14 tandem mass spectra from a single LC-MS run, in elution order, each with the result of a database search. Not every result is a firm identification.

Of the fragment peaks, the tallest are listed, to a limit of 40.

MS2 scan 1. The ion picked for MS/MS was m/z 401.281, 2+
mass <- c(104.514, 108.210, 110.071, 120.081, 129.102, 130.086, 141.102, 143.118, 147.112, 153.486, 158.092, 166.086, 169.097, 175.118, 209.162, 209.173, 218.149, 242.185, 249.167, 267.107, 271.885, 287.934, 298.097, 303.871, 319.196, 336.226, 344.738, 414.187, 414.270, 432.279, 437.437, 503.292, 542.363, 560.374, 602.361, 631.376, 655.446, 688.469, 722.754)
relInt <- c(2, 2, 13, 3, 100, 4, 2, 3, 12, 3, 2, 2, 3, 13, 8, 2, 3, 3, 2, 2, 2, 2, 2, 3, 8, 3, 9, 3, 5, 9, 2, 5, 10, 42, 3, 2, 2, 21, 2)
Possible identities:
#1 IKKLTAK, 85%
#2 LKKITAK, 10%
Leucine and isoleucine cannot be told apart here.
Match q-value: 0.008
Marked peaks (top candidate): 129.102 = y1-H2O; 130.086 = y1-NH3; 147.112 = y1; 218.149 = y2; 242.185 = b2; 319.196 = y3; 336.226 = y6-NH3(2+); 344.738 = y6(2+); 414.270 = y4-H2O; 432.279 = y4; 542.363 = y5-H2O; 560.374 = y5; 655.446 = b6; 688.469 = y6

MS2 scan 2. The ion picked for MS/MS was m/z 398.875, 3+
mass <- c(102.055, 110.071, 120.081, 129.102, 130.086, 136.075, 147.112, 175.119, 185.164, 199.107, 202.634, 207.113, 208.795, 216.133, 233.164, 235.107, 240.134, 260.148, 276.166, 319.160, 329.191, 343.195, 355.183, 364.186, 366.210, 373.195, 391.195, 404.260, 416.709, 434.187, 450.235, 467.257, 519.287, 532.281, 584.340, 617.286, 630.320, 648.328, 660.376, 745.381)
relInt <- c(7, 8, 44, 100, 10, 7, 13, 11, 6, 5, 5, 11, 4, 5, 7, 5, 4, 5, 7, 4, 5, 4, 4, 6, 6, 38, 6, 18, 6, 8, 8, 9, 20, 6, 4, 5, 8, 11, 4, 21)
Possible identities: unknown

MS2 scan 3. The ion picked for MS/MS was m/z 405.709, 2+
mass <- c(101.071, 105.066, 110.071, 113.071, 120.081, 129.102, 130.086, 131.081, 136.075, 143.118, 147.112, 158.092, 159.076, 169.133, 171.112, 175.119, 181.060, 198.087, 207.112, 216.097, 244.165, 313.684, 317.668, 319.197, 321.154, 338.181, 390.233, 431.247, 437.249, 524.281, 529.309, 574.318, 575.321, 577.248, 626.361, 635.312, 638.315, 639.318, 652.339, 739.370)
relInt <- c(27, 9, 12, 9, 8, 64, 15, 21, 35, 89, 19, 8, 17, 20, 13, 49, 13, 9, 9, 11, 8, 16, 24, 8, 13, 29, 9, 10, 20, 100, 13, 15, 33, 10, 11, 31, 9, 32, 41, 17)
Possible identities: unassigned

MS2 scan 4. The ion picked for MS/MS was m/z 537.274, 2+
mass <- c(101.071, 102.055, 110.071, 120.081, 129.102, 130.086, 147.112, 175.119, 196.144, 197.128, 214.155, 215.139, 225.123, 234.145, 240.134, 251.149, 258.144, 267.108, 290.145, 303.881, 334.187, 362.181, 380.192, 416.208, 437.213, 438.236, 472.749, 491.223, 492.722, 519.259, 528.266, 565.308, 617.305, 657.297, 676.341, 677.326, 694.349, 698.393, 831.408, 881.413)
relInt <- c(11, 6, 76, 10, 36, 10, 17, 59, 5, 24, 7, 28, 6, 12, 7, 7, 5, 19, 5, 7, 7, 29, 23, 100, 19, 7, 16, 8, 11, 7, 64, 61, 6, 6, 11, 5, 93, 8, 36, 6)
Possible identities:
#1 ELHEKFDR, 99%
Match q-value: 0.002
Marked peaks: 102.055 = a1; 110.071 = H immonium; 120.081 = F immonium; 175.119 = y1; 215.139 = a2; 225.123 = b2-H2O; 240.134 = int EK-H2O; 251.149 = int LH; 258.144 = int EK; 267.108 = int HE; 290.145 = y2; 362.181 = b3-H2O; 380.192 = b3; 416.208 = y6(2+); 437.213 = y3; 472.749 = y7(2+); 491.223 = b4-H2O; 528.266 = precursor-H2O(2+); 565.308 = y4; 676.341 = y5-H2O; 677.326 = y5-NH3; 694.349 = y5; 831.408 = y6; 881.413 = b7-H2O

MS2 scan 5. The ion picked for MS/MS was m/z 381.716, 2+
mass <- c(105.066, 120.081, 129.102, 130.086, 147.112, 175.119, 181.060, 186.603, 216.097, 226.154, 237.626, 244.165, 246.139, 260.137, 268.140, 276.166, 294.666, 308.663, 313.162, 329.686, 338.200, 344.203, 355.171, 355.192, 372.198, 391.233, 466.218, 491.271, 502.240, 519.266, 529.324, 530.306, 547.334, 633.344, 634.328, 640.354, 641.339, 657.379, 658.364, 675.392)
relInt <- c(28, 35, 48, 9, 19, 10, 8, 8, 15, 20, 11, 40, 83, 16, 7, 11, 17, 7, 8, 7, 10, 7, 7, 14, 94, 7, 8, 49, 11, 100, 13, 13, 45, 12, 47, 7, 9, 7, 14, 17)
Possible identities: not identified

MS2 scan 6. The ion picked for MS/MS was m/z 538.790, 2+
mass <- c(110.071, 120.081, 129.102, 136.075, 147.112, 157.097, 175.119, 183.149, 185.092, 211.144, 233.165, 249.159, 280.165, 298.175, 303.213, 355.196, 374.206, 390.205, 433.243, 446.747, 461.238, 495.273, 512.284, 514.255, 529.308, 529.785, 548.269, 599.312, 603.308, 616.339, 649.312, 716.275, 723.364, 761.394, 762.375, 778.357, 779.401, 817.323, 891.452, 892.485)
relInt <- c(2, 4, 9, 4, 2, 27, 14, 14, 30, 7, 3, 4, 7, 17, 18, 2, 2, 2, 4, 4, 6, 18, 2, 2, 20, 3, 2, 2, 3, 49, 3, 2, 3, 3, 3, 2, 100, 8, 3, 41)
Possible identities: no reliable match

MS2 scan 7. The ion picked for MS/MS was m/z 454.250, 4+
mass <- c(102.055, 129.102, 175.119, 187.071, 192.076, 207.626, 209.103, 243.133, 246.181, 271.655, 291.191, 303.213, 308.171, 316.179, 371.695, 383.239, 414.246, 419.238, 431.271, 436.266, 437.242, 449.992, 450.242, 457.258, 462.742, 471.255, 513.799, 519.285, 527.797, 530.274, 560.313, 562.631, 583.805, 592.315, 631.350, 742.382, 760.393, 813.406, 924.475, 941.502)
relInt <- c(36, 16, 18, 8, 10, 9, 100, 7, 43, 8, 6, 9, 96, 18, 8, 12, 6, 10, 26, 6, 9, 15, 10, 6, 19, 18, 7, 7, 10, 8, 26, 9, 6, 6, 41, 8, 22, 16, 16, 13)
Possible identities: unassigned

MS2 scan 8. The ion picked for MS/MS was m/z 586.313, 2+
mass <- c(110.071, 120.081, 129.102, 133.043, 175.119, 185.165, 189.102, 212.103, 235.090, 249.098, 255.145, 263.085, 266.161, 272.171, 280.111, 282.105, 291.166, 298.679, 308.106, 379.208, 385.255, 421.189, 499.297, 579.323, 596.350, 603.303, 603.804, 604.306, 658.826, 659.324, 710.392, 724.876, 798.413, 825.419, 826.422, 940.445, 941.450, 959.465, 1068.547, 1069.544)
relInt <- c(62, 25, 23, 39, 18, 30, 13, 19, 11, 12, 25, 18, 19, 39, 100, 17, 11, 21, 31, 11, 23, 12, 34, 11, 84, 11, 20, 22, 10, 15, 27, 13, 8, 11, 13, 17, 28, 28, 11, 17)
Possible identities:
#1 LVDEEPQLTK, 60%
#2 VLPEVDLDSGK, 10%
Different peptides fit this precursor.
Marked peaks (top candidate): 129.102 = y1-H2O; 185.165 = a2; 826.422 = y7-H2O; 941.450 = y8-H2O; 959.465 = y8

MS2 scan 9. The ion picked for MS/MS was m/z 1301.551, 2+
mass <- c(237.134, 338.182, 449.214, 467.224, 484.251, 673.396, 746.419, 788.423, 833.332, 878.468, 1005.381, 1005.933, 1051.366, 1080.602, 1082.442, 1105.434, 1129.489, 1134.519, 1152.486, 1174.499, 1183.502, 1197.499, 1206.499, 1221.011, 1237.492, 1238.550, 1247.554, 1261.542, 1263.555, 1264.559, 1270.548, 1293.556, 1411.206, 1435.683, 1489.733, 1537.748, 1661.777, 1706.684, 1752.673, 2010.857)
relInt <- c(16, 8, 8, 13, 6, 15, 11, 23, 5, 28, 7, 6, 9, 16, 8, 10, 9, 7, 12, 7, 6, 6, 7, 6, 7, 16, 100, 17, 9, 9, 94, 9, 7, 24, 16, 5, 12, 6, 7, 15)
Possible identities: not identified

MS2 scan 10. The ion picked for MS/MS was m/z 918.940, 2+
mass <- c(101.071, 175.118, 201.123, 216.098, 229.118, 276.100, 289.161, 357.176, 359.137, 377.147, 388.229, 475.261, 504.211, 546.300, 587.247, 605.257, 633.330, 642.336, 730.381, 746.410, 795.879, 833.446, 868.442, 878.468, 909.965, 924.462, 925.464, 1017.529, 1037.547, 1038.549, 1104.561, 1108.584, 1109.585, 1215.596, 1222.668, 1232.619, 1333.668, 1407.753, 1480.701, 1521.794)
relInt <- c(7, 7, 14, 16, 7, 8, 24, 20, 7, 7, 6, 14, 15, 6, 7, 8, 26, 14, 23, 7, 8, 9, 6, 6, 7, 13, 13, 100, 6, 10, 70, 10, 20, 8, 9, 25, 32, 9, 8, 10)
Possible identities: no reliable match

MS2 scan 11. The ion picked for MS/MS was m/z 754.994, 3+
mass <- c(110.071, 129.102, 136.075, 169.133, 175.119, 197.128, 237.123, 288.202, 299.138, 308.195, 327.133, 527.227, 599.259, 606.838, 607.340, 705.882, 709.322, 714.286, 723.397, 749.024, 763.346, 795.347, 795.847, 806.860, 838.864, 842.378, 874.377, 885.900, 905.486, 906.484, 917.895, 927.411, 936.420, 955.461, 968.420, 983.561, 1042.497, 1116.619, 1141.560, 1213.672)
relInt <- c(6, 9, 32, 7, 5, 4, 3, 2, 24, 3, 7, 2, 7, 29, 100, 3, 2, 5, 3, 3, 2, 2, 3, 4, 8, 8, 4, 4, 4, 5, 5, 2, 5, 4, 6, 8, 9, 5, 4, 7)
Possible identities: not identified

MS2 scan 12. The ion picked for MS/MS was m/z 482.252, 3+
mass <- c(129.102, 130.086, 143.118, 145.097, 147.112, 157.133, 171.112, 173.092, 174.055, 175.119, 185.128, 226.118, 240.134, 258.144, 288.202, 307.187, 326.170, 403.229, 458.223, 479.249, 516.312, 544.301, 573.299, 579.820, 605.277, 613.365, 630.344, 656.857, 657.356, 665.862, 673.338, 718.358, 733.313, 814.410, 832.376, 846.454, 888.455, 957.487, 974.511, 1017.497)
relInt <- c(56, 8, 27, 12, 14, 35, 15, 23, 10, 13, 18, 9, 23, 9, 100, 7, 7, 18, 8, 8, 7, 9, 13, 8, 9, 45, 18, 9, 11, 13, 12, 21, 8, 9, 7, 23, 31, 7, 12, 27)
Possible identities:
#1 IWTSNGKTEPSPK, 65%
Marked peaks: 129.102 = y1-H2O; 130.086 = y1-NH3; 147.112 = y1; 479.249 = y9(2+); 573.299 = y11(2+); 888.455 = b8; 957.487 = y9; 1017.497 = b9
Looks chimeric with: LATALQKLEEAEK (3+), giving 185.128 = b2; 605.277 = y5; 718.358 = y6; 846.454 = y7; 974.511 = y8

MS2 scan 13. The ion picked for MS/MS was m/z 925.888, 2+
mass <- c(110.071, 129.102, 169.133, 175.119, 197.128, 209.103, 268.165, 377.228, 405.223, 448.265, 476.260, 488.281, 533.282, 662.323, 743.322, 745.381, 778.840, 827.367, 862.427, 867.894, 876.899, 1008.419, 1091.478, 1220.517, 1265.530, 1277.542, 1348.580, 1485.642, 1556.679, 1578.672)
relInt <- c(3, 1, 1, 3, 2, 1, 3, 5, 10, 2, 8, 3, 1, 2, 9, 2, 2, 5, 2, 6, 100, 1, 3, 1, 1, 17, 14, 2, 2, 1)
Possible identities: unknown

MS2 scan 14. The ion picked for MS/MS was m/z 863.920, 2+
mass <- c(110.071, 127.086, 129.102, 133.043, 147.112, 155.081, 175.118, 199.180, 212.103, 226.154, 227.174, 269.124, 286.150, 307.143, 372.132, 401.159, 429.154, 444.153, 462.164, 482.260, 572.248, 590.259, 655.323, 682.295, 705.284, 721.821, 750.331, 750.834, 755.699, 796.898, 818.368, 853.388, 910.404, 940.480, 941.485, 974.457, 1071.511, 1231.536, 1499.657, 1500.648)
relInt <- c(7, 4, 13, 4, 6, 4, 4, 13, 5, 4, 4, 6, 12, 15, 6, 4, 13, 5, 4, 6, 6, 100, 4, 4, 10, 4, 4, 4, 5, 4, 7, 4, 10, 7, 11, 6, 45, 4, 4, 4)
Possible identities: unidentified

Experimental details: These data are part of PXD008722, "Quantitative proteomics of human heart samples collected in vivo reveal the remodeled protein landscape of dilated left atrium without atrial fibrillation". Biological source: Homo sapiens. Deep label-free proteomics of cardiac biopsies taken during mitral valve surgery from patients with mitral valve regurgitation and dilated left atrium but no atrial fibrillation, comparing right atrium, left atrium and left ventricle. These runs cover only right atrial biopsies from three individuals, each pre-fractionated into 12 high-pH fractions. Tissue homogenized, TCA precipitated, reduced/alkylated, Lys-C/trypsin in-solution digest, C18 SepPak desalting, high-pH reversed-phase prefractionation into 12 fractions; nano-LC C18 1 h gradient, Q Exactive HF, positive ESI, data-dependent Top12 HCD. The protein sample was treated with trypsin for digestion. For these spectra the fragmentation method was HCD.